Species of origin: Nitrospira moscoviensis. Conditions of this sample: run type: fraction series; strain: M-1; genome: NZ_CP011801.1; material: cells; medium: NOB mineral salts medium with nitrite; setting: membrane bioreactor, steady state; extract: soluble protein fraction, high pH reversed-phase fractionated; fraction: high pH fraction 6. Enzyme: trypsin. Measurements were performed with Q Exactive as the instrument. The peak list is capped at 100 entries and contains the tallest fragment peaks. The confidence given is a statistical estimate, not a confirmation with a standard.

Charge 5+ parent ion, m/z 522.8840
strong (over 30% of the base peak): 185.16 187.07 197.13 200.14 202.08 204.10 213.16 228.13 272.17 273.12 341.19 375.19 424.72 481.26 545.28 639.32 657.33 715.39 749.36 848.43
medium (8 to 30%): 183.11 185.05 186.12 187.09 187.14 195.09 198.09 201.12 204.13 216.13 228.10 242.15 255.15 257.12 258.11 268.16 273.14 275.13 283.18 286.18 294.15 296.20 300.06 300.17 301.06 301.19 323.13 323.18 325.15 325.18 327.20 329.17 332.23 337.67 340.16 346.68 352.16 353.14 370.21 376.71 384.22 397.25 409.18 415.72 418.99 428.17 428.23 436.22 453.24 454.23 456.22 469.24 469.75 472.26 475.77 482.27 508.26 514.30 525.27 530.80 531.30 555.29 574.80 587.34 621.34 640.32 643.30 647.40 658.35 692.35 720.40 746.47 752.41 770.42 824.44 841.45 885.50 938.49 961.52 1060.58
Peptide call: SNAPVVSKPSENLNIVIVGHVDHGK
Conf.: secure, 99%
Modified residues: none
Molecular formula: C114H188N34O36
Calculated mass: 2609.3925 Da
Precursor error: -3.4 ppm
Explained intensity: 36%
Backbone bonds with an ion: 13 of 24
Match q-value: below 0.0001
Protein's organism: Nitrospira moscoviensis
Observed mass: 2609.384 Da
Order not shown by the fragments: S1-N2, P4-V5, V6-N14, G24-K25
Peak assignments: 185.05 b2-NH3, 186.12 y2-H2O, 202.08 b2, 204.13 y2, 268.16 internal APV, 273.12 b3, 286.18 internal VVS, 294.15 internal VGH, 296.20 internal PVV, 323.18 y3-H2O, 327.20 internal NIV, 337.67 y6-H2O^2+, 341.19 y3, 346.68 y6^2+, 352.16 b4-H2O, 353.14 b4-NH3, 375.19 y7^2+, 409.18 internal GHVD, 415.72 y8-H2O^2+, 424.72 y8^2+, 428.17 internal PSEN, 456.22 y4, 469.24 b5, 472.26 y9-H2O^2+, 481.26 y9^2+, 530.80 y10^2+, 531.30 y10^2+ isotope, 555.29 y5, 587.34 y11^2+, 692.35 y6, 749.36 y7, 848.43 y8, 961.52 y9, 1060.58 y10